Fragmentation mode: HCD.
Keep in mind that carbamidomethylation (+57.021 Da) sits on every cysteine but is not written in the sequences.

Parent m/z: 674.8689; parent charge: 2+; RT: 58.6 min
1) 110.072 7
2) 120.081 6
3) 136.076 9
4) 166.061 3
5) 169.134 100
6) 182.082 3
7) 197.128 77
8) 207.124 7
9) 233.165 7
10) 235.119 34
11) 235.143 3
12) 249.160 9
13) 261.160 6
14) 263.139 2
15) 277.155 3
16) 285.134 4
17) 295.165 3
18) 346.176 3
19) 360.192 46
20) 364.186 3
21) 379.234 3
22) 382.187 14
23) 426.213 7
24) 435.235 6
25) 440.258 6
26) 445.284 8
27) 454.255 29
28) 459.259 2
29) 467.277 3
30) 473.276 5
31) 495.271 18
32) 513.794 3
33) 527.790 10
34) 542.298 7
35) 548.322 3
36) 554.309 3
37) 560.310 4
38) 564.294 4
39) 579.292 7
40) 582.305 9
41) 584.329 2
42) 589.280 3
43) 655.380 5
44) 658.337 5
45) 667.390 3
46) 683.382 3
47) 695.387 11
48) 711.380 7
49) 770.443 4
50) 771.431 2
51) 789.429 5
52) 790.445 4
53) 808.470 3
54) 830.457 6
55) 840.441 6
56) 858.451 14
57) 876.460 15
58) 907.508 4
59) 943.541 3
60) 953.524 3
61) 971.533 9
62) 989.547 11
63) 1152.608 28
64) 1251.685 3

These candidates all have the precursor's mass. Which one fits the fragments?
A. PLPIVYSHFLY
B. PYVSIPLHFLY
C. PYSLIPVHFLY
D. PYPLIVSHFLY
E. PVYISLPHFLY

E. Totals of matched b and y ions: 9 for A, 14 for B, 9 for C, 9 for D and 18 for E.

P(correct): 99%
Interpreted peaks: 169.13 a2+, 197.13 b2+, 360.19 b3+, 235.12 int PH, 454.26 b8++, 1152.61 y9+, 495.27 y8++, 876.46 y7+, 858.45 y7-H2O+, 382.19 int PHF, 989.55 y8+, 527.79 b9++, 136.08 imm Y, 971.53 y8-H2O+, 445.28 a4+, 579.29 y4+, 110.07 imm H, 233.17 int FL-CO, 542.30 b5-H2O+, 207.12 int PH-CO, 435.24 int SLPH, 120.08 imm F, 261.16 int FL, 789.43 y6+, 473.28 b4+, 655.38 b6-H2O+, 285.13 int HF, 907.51 b8+, 560.31 b5+, 770.44 b7+, 277.16 y2-H2O+, 1251.69 y10+, 235.14 int VY-CO, 364.19 int YIS, 346.18 int YIS-H2O, 182.08 y1+, 295.17 y2+, 263.14 int VY, 584.33 b10++